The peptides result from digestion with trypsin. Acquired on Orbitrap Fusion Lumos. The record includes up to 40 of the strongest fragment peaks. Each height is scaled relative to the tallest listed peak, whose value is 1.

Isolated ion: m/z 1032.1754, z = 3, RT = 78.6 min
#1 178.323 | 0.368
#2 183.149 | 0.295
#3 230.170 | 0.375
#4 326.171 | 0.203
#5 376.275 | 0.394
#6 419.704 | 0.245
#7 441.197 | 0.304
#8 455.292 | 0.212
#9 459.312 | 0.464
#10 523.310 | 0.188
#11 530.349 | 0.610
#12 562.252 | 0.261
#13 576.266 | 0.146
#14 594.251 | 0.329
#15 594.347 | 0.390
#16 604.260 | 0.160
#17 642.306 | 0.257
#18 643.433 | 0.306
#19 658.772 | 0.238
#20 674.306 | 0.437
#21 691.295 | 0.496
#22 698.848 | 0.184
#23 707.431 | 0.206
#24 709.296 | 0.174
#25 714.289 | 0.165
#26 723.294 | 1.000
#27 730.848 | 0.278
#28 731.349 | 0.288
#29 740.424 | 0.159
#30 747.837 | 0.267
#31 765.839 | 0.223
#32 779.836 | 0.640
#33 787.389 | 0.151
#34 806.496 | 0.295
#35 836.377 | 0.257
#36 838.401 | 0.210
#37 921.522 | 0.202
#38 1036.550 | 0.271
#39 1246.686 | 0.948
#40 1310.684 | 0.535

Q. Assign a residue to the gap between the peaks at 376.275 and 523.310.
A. Gap 147.035: methionine (M) with oxidation, residue mass 147.035.

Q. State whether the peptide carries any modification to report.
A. Yes. The peptide carries the following: a TMT 6/10/11-plex tag on the N-terminus, phosphorylation on S2, oxidation on M6, oxidation on M21 and a TMT 6/10/11-plex tag on K22.

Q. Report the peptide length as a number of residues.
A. The peptide is 22 residues long.

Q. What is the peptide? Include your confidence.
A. [+229.1629]-RS[+79.9663]LGDM[+15.9949]SDEELLLPIDDYLAM[+15.9949]K[+229.1629]
Posterior probability: 99%
Other contenders: none in contention

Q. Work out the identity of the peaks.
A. 230.17 whole tag, 326.17 int(PID), 376.28 y_1, 419.70 b_5++, 441.20 int(PIDD), 455.29 b_2-H3PO4, 459.31 y_2-CH4SO, 523.31 y_2, 530.35 y_3-CH4SO, 594.25 b_8++, 594.35 y_3, 604.26 int(PIDDY), 643.43 y_4-CH4SO, 658.77 b_9++, 674.31 b_10-H3PO4++, 707.43 y_4, 714.29 b_10-H2O++, 723.29 b_10++, 730.85 b_11-H3PO4++, 731.35 b_11-H3PO4++ 13C, 740.42 b_5-H3PO4, 779.84 b_11++, 787.39 b_12-H3PO4++, 806.50 y_5-CH4SO, 836.38 b_12++, 838.40 b_5, 921.52 y_6-CH4SO, 1036.55 y_7-CH4SO, 1246.69 y_9-CH4SO, 1310.68 y_9

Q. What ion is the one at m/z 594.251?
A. m/z 594.251 is b_8++: the first 8 residues (RSLGDMSD), charge 2+.

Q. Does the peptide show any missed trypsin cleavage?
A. No cut occurred after R1, so the count is 1.

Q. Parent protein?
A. Titin (Ttn, A2ASS6), residues 33874 to 33895.